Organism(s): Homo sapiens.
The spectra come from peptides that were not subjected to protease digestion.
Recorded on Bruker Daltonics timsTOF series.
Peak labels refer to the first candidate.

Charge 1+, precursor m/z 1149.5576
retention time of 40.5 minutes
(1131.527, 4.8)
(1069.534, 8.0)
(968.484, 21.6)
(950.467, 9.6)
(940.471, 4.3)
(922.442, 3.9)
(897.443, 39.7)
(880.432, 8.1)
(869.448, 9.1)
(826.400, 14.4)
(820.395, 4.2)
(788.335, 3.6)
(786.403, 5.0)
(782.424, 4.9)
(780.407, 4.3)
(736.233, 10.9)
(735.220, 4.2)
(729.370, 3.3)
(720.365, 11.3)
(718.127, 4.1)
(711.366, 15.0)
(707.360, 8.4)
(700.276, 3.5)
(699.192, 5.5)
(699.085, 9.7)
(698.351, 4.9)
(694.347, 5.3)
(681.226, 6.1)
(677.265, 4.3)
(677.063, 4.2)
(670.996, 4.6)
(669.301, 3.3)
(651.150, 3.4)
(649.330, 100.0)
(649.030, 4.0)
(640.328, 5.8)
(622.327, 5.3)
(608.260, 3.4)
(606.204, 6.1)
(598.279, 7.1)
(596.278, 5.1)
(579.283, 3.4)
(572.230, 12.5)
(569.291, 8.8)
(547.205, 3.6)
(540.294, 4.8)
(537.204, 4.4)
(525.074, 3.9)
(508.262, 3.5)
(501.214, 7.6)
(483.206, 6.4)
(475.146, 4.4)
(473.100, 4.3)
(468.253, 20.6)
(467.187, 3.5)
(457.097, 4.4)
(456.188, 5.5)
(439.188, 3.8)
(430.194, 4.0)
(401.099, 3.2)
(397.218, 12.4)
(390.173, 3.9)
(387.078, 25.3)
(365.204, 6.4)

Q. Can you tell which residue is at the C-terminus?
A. Tyrosine, symbol Y.

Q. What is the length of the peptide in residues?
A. Residues: 10.

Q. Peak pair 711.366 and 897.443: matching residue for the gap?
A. Subtraction gives 186.077, which matches the residue mass of tryptophan (W) (186.079).

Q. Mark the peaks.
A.
439.188  y3
649.330  y5
720.365  y6
430.194  b4
501.214  b5
598.279  b6
711.366  b7
897.443  b8
968.484  b9
483.206  b5-H2O
694.347  b7-NH3
880.432  b8-NH3
950.467  b9-H2O
869.448  a8
940.471  a9
1131.527  parent-H2O
397.218  internal-PLW
468.253  internal-APLW

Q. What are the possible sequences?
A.
1) ATEQAPLWAY (confident)

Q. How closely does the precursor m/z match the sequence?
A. Referenced to the computed m/z of 1149.5575, the error is +0.1 ppm.